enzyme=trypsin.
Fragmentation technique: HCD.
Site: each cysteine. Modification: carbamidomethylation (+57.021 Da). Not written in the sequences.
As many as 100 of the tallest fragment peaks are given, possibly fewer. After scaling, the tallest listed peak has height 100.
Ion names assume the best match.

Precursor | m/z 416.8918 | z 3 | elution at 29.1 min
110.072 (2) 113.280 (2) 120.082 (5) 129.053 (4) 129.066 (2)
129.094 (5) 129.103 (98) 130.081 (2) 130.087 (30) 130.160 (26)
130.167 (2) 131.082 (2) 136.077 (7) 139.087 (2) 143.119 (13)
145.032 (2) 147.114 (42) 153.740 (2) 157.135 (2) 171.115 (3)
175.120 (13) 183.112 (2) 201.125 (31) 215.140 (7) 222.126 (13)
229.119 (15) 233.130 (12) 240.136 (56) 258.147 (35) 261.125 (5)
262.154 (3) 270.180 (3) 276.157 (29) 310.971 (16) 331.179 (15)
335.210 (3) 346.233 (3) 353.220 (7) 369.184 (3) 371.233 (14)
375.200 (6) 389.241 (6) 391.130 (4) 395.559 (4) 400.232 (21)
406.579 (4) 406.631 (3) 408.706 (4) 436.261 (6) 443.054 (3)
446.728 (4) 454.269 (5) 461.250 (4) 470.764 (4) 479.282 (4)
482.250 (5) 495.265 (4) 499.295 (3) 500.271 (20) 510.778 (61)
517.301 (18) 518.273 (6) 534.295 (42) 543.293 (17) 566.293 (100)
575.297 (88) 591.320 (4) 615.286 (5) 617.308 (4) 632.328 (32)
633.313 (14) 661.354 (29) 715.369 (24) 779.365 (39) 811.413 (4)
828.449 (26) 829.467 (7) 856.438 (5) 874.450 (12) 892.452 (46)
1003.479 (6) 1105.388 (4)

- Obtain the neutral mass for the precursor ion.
  (m/z − 1.00728) × 3 = 1247.654 Da.

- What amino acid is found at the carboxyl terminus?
  The residue is lysine (K).

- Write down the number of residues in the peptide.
  10 residues in total.

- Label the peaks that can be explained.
  566.29 y9-H2O++ | 129.10 y1-H2O+ | 575.30 y9++ | 510.78 y8++ | 892.45 y7+ | 147.11 y1+ | 779.37 y6+ | 258.15 y2-H2O+ | 632.33 y5+ | 201.13 a2+ | 130.09 y1-NH3+ | 276.16 y2+ | 828.45 y7-CH4SO+ | 715.37 y6-CH4SO+ | 500.27 y4-NH3+ | 517.30 y4+ | 229.12 b2+ | 371.23 y3-H2O+ | 874.45 y7-H2O+ | 389.24 y3+ | 395.56 precursor-CH4SO+++ | 446.73 y7++ | 391.13 int M(+15.99)DQ | 499.30 y4-H2O+

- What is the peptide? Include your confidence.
  VEKIM(+15.99)DQIEK
Reliability: almost certain
Other possibilities: none found

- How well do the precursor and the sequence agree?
  Referenced to the computed m/z of 416.8883, the error is +8.3 ppm.

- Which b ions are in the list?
  b2.

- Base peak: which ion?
  m/z 566.293, ion y9-H2O++, the last 9 residues (EKIMDQIEK), charge 2+ after loss of water.

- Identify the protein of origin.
  Rab5 GDP/GTP exchange factor (RABGEF1, Q9UJ41), residues 204 to 213.